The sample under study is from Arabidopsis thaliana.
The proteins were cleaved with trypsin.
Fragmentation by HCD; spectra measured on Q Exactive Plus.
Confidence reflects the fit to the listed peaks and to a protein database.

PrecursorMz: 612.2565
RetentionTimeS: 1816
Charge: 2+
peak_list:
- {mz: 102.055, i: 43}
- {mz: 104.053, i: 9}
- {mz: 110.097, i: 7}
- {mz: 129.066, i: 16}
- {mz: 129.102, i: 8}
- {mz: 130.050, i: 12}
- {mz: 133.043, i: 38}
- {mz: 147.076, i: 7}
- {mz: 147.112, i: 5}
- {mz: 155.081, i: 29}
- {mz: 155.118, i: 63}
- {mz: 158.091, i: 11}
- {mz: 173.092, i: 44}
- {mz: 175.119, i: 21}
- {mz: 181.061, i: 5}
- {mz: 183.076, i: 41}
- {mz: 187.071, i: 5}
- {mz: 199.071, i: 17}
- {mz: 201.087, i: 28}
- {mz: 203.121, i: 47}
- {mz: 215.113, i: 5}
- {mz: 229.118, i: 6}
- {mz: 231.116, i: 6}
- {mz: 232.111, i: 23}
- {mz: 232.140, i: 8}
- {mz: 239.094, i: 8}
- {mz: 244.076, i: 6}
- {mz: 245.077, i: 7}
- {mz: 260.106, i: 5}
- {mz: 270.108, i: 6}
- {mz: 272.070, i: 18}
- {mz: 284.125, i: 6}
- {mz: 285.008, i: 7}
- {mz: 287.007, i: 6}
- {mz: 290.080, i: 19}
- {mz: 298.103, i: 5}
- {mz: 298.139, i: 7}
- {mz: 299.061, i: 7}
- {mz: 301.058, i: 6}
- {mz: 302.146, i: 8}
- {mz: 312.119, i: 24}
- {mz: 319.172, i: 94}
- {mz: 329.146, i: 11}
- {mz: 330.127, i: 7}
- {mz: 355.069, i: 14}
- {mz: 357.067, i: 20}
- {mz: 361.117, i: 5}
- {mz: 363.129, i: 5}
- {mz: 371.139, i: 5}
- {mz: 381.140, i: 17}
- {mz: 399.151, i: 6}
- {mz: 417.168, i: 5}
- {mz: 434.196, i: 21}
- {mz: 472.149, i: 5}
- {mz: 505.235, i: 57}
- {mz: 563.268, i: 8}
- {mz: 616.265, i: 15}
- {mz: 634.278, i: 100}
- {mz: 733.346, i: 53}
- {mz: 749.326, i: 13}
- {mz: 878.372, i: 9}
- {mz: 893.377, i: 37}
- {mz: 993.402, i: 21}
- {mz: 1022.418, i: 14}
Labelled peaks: 175.119 y1 | 232.140 y2 | 319.172 y3 | 434.196 y4 | 505.235 y5 | 634.278 y6 | 733.346 y7 | 893.377 y8 | 1022.418 y9 | 201.087 b2 | 330.127 b3 | 158.091 y1-NH3 | 215.113 y2-NH3 | 302.146 y3-NH3 | 417.168 y4-NH3 | 616.265 y6-H2O | 183.076 b2-H2O | 312.119 b3-H2O | 472.149 b4-H2O | 102.055 a1 | 173.092 a2 | 187.071 internal AD | 229.118 internal VE | 232.111 internal C(+57.02)V-CO | 260.106 internal C(+57.02)V | 272.070 internal EC(+57.02)-H2O | 290.080 internal EC(+57.02) | 361.117 internal AEC(+57.02) | 133.043 imm. C(cam)
Putative IDs: {"EAEC(+57.02)VEADSGR via the M+1 peak": 0.90}
Chemical formula: C46H75N15O22S | Theoretical neutral mass: 1221.4932 Da | Matched intensity: 64% | Measured neutral mass: 1222.498 Da (M+1 peak)